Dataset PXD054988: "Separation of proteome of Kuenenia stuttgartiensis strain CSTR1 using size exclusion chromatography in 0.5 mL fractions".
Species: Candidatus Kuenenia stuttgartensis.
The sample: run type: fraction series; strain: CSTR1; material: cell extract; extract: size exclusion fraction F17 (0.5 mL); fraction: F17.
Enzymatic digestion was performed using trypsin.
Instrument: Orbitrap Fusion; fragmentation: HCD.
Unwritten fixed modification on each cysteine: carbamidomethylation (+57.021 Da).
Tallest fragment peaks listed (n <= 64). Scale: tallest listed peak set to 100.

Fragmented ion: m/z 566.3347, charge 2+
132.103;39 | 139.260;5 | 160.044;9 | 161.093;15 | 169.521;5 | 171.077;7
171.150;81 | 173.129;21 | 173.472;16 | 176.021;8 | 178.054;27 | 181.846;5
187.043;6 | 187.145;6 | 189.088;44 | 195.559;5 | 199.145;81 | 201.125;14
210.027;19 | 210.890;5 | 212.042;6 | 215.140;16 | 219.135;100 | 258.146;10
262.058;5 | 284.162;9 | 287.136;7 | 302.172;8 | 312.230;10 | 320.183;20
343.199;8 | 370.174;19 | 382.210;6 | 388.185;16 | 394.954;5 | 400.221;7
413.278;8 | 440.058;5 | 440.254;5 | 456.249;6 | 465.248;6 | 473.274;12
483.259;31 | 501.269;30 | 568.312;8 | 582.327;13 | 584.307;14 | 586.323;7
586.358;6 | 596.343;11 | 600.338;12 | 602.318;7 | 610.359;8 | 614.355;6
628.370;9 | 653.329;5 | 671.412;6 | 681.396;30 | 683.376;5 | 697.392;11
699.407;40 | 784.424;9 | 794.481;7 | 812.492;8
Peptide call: VVITGTGAITSL (0.99)
Modified residues: none | Matched intensity: 58% | Cleavages seen: 8 of 11 | Observed mass: 1130.655 Da | Peptide ends: one end was not made by the enzyme | Residues the ladder does not order: G5-G7
Peak labels: y1 at 132.103, y2 at 219.135, y3 at 320.183, b2 at 199.145, b3 at 312.230, b4 at 413.278, b7 at 628.370, b8 at 699.407, b9 at 812.492, y2-H2O at 201.125, y3-H2O at 302.172, b7-H2O at 610.359, b8-H2O at 681.396, b9-H2O at 794.481, a2 at 171.150, a8 at 671.412, internal TS-CO at 161.093, internal TS-H2O at 171.077, internal IT-CO at 187.145, internal TS at 189.088, internal IT at 215.140, internal GTGA at 287.136, internal TGAI at 343.199